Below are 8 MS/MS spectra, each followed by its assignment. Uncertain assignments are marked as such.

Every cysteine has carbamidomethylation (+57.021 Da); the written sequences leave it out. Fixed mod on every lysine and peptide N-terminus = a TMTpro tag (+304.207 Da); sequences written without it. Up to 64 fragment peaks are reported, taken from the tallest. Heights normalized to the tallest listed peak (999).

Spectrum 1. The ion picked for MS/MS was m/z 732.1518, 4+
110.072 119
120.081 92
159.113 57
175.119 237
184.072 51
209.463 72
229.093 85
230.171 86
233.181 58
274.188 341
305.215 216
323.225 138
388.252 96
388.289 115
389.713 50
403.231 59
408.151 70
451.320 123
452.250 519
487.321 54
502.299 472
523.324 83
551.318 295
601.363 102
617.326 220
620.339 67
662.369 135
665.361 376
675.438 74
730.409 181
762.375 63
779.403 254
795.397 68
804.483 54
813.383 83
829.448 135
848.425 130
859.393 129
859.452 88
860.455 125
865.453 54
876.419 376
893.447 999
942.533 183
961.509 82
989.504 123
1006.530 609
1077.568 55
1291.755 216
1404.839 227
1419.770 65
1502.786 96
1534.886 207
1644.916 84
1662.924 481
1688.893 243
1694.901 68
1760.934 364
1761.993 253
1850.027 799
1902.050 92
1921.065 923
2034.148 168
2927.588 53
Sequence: M[+15.9949]VNNNLASVEELKEIDVEVR (firm)
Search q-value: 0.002
Precursor neutral mass: 2924.578 Da
Residues the ladder does not order: none
Peak identities:
110.072 119 unknown
120.081 92 unknown
159.113 57 unknown
175.119 237 y1
184.072 51 unknown
209.463 72 unknown
229.093 85 internal NN
230.171 86 unknown
233.181 58 unknown
274.188 341 y2
305.215 216 tag ion
323.225 138 unknown
388.252 96 unknown
388.289 115 unknown
389.713 50 unknown
403.231 59 y3
408.151 70 unknown
451.320 123 unknown
452.250 519 b1
487.321 54 b2-CH4SO
502.299 472 y4
523.324 83 a2
551.318 295 b2
601.363 102 b3-CH4SO
617.326 220 y5
620.339 67 unknown
662.369 135 unknown
665.361 376 b3
675.438 74 internal ELK
730.409 181 y6
762.375 63 b4-NH3
779.403 254 b4
795.397 68 unknown
804.483 54 internal EELK
813.383 83 unknown
829.448 135 b5-CH4SO
848.425 130 unknown
859.393 129 unknown
859.452 88 y7
860.455 125 unknown
865.453 54 a5
876.419 376 b5-NH3
893.447 999 b5
942.533 183 b6-CH4SO
961.509 82 unknown
989.504 123 b6-NH3
1006.530 609 b6
1077.568 55 b7
1291.755 216 y8
1404.839 227 y9
1419.770 65 unknown
1502.786 96 unknown
1534.886 207 unknown
1644.916 84 y11-H2O
1662.924 481 y11
1688.893 243 unknown
1694.901 68 unknown
1760.934 364 unknown
1761.993 253 y12
1850.027 799 unknown
1902.050 92 y14-H2O
1921.065 923 unknown
2034.148 168 unknown
2927.588 53 unknown

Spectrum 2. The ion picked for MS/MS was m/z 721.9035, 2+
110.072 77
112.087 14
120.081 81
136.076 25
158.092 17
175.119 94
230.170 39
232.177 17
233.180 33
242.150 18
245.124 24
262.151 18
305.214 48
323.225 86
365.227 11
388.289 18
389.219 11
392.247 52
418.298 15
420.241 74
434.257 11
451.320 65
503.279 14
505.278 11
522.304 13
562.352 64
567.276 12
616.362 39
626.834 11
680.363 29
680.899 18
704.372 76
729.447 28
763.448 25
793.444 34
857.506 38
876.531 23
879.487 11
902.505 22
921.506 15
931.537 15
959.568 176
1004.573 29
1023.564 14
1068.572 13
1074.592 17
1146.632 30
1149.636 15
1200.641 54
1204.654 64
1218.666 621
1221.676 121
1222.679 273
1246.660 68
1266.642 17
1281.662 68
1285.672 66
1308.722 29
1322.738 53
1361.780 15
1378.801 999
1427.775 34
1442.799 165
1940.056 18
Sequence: DM[+15.9949]ILQFISR (good)
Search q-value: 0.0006
Precursor neutral mass: 1441.792 Da
Residues the ladder does not order: none
Peak identities:
110.072 77 unknown
112.087 14 R-NH3 immonium
120.081 81 F immonium
136.076 25 unknown
158.092 17 y1-NH3
175.119 94 y1
230.170 39 unknown
232.177 17 unknown
233.180 33 unknown
242.150 18 unknown
245.124 24 y2-NH3
262.151 18 y2
305.214 48 tag ion
323.225 86 unknown
365.227 11 unknown
388.289 18 unknown
389.219 11 unknown
392.247 52 a1
418.298 15 unknown
420.241 74 b1
434.257 11 unknown
451.320 65 unknown
503.279 14 y8-H2O++
505.278 11 y4-NH3
522.304 13 y4
562.352 64 unknown
567.276 12 b2
616.362 39 b3-CH4SO
626.834 11 unknown
680.363 29 b3
680.899 18 unknown
704.372 76 unknown
729.447 28 b4-CH4SO
763.448 25 y6
793.444 34 b4
857.506 38 b5-CH4SO
876.531 23 y7
879.487 11 unknown
902.505 22 unknown
921.506 15 b5
931.537 15 unknown
959.568 176 y8-CH4SO
1004.573 29 b6-CH4SO
1023.564 14 y8
1068.572 13 b6
1074.592 17 unknown
1146.632 30 unknown
1149.636 15 unknown
1200.641 54 unknown
1204.654 64 unknown
1218.666 621 unknown
1221.676 121 unknown
1222.679 273 unknown
1246.660 68 unknown
1266.642 17 unknown
1281.662 68 unknown
1285.672 66 unknown
1308.722 29 unknown
1322.738 53 unknown
1361.780 15 unknown
1378.801 999 unknown
1427.775 34 unknown
1442.799 165 precursor
1940.056 18 unknown

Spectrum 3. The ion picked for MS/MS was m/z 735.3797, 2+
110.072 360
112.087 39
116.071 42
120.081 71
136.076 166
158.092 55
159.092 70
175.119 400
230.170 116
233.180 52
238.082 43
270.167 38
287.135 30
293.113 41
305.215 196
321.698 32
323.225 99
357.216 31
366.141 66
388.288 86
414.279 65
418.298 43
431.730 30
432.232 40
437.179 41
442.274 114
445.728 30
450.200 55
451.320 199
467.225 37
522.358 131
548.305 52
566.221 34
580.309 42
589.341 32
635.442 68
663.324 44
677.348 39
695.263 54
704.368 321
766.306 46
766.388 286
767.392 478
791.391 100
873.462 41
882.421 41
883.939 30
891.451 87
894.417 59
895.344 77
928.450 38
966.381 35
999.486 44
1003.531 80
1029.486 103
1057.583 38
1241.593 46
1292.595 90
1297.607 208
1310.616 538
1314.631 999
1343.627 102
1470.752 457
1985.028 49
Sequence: HFDWLYER (firm)
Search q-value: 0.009
Precursor neutral mass: 1468.745 Da
Residues the ladder does not order: Y6-E7
Peak identities:
110.072 360 H immonium
112.087 39 R-NH3 immonium
116.071 42 unknown
120.081 71 F immonium
136.076 166 Y immonium
158.092 55 y1-NH3
159.092 70 W immonium
175.119 400 y1
230.170 116 unknown
233.180 52 unknown
238.082 43 unknown
270.167 38 unknown
287.135 30 y2-NH3
293.113 41 unknown
305.215 196 tag ion
321.698 32 unknown
323.225 99 unknown
357.216 31 unknown
366.141 66 unknown
388.288 86 unknown
414.279 65 a1
418.298 43 unknown
431.730 30 unknown
432.232 40 unknown
437.179 41 unknown
442.274 114 b1
445.728 30 b4++
450.200 55 y3-NH3
451.320 199 unknown
467.225 37 y3
522.358 131 unknown
548.305 52 unknown
566.221 34 unknown
580.309 42 y4
589.341 32 b2
635.442 68 unknown
663.324 44 unknown
677.348 39 unknown
695.263 54 unknown
704.368 321 b3
766.306 46 unknown
766.388 286 y5
767.392 478 unknown
791.391 100 unknown
873.462 41 unknown
882.421 41 unknown
883.939 30 unknown
891.451 87 unknown
894.417 59 unknown
895.344 77 unknown
928.450 38 unknown
966.381 35 unknown
999.486 44 unknown
1003.531 80 b5
1029.486 103 unknown
1057.583 38 unknown
1241.593 46 unknown
1292.595 90 unknown
1297.607 208 unknown
1310.616 538 unknown
1314.631 999 unknown
1343.627 102 unknown
1470.752 457 unknown
1985.028 49 unknown

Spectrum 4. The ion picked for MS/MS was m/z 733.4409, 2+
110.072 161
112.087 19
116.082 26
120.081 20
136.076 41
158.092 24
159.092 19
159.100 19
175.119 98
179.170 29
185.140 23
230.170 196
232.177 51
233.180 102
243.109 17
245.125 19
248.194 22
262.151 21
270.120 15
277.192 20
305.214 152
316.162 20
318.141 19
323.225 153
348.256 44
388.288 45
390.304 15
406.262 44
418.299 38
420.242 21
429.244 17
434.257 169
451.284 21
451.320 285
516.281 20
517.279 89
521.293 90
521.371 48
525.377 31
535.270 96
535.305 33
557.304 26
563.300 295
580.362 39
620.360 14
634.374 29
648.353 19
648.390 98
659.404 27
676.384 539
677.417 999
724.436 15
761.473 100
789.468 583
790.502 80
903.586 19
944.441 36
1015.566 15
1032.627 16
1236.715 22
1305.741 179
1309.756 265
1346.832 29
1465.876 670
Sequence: EELLPEK (tentative); else EELIPEK (tentative)
Precursor neutral mass: 1464.867 Da
Peak identities, assuming the first:
110.072 161 unknown
112.087 19 unknown
116.082 26 unknown
120.081 20 unknown
136.076 41 unknown
158.092 24 unknown
159.092 19 unknown
159.100 19 unknown
175.119 98 unknown
179.170 29 unknown
185.140 23 unknown
230.170 196 unknown
232.177 51 unknown
233.180 102 unknown
243.109 17 unknown
245.125 19 unknown
248.194 22 unknown
262.151 21 unknown
270.120 15 unknown
277.192 20 unknown
305.214 152 tag ion
316.162 20 unknown
318.141 19 unknown
323.225 153 unknown
348.256 44 unknown
388.288 45 unknown
390.304 15 unknown
406.262 44 a1
418.299 38 unknown
420.242 21 unknown
429.244 17 unknown
434.257 169 b1
451.284 21 unknown
451.320 285 y1
516.281 20 unknown
517.279 89 unknown
521.293 90 unknown
521.371 48 unknown
525.377 31 unknown
535.270 96 unknown
535.305 33 a2
557.304 26 unknown
563.300 295 b2
580.362 39 y2
620.360 14 unknown
634.374 29 unknown
648.353 19 unknown
648.390 98 a3
659.404 27 y3-H2O
676.384 539 b3
677.417 999 y3
724.436 15 precursor-H2O++
761.473 100 a4
789.468 583 b4
790.502 80 y4
903.586 19 y5
944.441 36 unknown
1015.566 15 b6
1032.627 16 y6
1236.715 22 unknown
1305.741 179 unknown
1309.756 265 unknown
1346.832 29 unknown
1465.876 670 precursor

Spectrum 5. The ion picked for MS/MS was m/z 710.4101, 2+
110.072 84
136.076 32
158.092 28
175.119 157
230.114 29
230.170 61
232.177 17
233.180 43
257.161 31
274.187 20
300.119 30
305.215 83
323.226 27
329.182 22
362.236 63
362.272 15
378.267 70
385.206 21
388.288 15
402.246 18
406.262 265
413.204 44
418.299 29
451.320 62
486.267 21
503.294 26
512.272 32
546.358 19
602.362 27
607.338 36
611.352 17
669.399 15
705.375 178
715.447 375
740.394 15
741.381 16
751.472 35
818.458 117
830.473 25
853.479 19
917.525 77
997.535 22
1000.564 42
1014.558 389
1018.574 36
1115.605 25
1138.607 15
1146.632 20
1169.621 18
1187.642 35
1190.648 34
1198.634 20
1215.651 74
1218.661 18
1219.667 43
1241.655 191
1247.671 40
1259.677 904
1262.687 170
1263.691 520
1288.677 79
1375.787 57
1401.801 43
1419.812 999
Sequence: TPSDIVTQVR (firm)
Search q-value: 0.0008
Precursor neutral mass: 1418.806 Da
Residues the ladder does not order: P2-S3
Peak identities:
110.072 84 unknown
136.076 32 unknown
158.092 28 y1-NH3
175.119 157 y1
230.114 29 unknown
230.170 61 unknown
232.177 17 unknown
233.180 43 unknown
257.161 31 y2-NH3
274.187 20 y2
300.119 30 internal PSD
305.215 83 tag ion
323.226 27 unknown
329.182 22 internal VTQ
362.236 63 unknown
362.272 15 unknown
378.267 70 a1
385.206 21 unknown
388.288 15 unknown
402.246 18 y3
406.262 265 b1
413.204 44 internal PSDI
418.299 29 unknown
451.320 62 unknown
486.267 21 y4-NH3
503.294 26 y4
512.272 32 internal PSDIV
546.358 19 unknown
602.362 27 y5
607.338 36 unknown
611.352 17 unknown
669.399 15 unknown
705.375 178 b4
715.447 375 y6
740.394 15 unknown
741.381 16 unknown
751.472 35 unknown
818.458 117 b5
830.473 25 y7
853.479 19 unknown
917.525 77 b6
997.535 22 y9-NH3
1000.564 42 b7-H2O
1014.558 389 y9
1018.574 36 b7
1115.605 25 unknown
1138.607 15 unknown
1146.632 20 b8
1169.621 18 unknown
1187.642 35 unknown
1190.648 34 unknown
1198.634 20 unknown
1215.651 74 unknown
1218.661 18 unknown
1219.667 43 unknown
1241.655 191 unknown
1247.671 40 unknown
1259.677 904 unknown
1262.687 170 unknown
1263.691 520 unknown
1288.677 79 unknown
1375.787 57 unknown
1401.801 43 unknown
1419.812 999 precursor

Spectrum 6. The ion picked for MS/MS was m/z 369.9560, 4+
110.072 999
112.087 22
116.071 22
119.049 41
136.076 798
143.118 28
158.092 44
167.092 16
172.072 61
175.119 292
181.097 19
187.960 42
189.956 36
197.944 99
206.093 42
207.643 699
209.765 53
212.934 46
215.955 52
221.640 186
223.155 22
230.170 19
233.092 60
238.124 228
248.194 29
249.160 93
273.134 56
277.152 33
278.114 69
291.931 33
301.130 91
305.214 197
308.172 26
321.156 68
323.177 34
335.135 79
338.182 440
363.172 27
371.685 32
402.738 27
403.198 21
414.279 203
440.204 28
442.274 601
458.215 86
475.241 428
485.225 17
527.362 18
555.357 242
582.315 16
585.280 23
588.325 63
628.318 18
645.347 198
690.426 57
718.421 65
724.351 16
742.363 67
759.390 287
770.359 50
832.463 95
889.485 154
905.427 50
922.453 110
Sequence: HLYNGIHYR (firm)
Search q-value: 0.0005
Precursor neutral mass: 1475.795 Da
Residues the ladder does not order: none
Peak identities:
110.072 999 H immonium
112.087 22 R-NH3 immonium
116.071 22 unknown
119.049 41 unknown
136.076 798 Y immonium
143.118 28 unknown
158.092 44 y1-NH3
167.092 16 unknown
172.072 61 internal NG
175.119 292 y1
181.097 19 unknown
187.960 42 unknown
189.956 36 unknown
197.944 99 unknown
206.093 42 unknown
207.643 699 unknown
209.765 53 unknown
212.934 46 unknown
215.955 52 unknown
221.640 186 b1++
223.155 22 unknown
230.170 19 unknown
233.092 60 unknown
238.124 228 y3++
248.194 29 unknown
249.160 93 internal LY-CO
273.134 56 internal HY-CO
277.152 33 internal LY
278.114 69 internal YN
291.931 33 unknown
301.130 91 internal HY
305.214 197 tag ion
308.172 26 internal GIH
321.156 68 y2-NH3
323.177 34 y5++
335.135 79 internal YNG
338.182 440 y2
363.172 27 unknown
371.685 32 y6-NH3++
402.738 27 unknown
403.198 21 unknown
414.279 203 a1
440.204 28 unknown
442.274 601 b1
458.215 86 y3-NH3
475.241 428 y3
485.225 17 unknown
527.362 18 a2
555.357 242 b2
582.315 16 unknown
585.280 23 unknown
588.325 63 y4
628.318 18 y5-NH3
645.347 198 y5
690.426 57 a3
718.421 65 b3
724.351 16 unknown
742.363 67 y6-NH3
759.390 287 y6
770.359 50 unknown
832.463 95 b4
889.485 154 b5
905.427 50 y7-NH3
922.453 110 y7

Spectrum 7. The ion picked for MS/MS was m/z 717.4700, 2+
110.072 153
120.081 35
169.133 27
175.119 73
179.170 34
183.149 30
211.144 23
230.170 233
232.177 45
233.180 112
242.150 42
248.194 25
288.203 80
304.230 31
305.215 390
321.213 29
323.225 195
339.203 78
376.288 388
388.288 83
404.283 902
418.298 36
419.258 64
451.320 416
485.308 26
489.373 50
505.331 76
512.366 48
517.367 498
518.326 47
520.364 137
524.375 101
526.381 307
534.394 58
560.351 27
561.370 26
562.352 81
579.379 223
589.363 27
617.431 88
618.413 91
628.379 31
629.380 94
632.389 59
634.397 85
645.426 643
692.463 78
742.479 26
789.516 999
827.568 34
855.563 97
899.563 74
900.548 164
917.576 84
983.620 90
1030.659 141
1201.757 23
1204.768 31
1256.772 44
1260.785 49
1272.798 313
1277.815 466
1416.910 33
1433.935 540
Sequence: VIQPLQK (firm)
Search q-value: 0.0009
Precursor neutral mass: 1432.925 Da
Residues the ladder does not order: none
Peak identities:
110.072 153 unknown
120.081 35 unknown
169.133 27 unknown
175.119 73 unknown
179.170 34 unknown
183.149 30 internal PL-CO
211.144 23 internal PL
230.170 233 unknown
232.177 45 unknown
233.180 112 unknown
242.150 42 internal IQ
248.194 25 unknown
288.203 80 unknown
304.230 31 unknown
305.215 390 tag ion
321.213 29 unknown
323.225 195 unknown
339.203 78 internal IQP
376.288 388 a1
388.288 83 unknown
404.283 902 b1
418.298 36 unknown
419.258 64 unknown
451.320 416 y1
485.308 26 unknown
489.373 50 a2
505.331 76 unknown
512.366 48 unknown
517.367 498 b2
518.326 47 unknown
520.364 137 unknown
524.375 101 unknown
526.381 307 unknown
534.394 58 unknown
560.351 27 unknown
561.370 26 y2-H2O
562.352 81 y2-NH3
579.379 223 y2
589.363 27 unknown
617.431 88 a3
618.413 91 unknown
628.379 31 unknown
629.380 94 unknown
632.389 59 unknown
634.397 85 unknown
645.426 643 b3
692.463 78 y3
742.479 26 b4
789.516 999 y4
827.568 34 a5
855.563 97 b5
899.563 74 unknown
900.548 164 y5-NH3
917.576 84 y5
983.620 90 b6
1030.659 141 y6
1201.757 23 unknown
1204.768 31 unknown
1256.772 44 unknown
1260.785 49 unknown
1272.798 313 unknown
1277.815 466 unknown
1416.910 33 unknown
1433.935 540 precursor

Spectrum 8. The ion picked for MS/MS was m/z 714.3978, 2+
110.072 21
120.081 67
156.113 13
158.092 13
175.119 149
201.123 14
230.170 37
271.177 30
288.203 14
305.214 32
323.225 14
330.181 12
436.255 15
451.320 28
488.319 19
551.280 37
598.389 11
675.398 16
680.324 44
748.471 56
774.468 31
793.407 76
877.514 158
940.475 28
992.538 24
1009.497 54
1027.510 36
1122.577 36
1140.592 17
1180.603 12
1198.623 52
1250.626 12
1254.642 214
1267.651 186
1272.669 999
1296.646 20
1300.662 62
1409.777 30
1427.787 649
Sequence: MDELFSLLR (firm)
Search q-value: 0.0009
Precursor neutral mass: 1426.781 Da
Residues the ladder does not order: none
Peak identities:
110.072 21 unknown
120.081 67 F immonium
156.113 13 unknown
158.092 13 y1-NH3
175.119 149 y1
201.123 14 unknown
230.170 37 unknown
271.177 30 y2-NH3
288.203 14 y2
305.214 32 tag ion
323.225 14 unknown
330.181 12 unknown
436.255 15 b1
451.320 28 unknown
488.319 19 y4
551.280 37 b2
598.389 11 unknown
675.398 16 unknown
680.324 44 b3
748.471 56 y6
774.468 31 unknown
793.407 76 b4
877.514 158 y7
940.475 28 b5
992.538 24 y8
1009.497 54 b6-H2O
1027.510 36 b6
1122.577 36 b7-H2O
1140.592 17 b7
1180.603 12 unknown
1198.623 52 unknown
1250.626 12 unknown
1254.642 214 unknown
1267.651 186 unknown
1272.669 999 unknown
1296.646 20 unknown
1300.662 62 unknown
1409.777 30 unknown
1427.787 649 precursor

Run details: The biological source of the sample is Python bivittatus. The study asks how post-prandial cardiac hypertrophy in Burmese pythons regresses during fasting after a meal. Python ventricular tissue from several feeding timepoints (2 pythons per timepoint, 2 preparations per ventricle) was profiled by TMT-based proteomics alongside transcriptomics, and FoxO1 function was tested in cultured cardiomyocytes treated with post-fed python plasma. For digestion, trypsin was used. These spectra were measured on Q Exactive HF-X. Processing: isotope clusters collapsed and converted to charge 1; other peaks left as measured.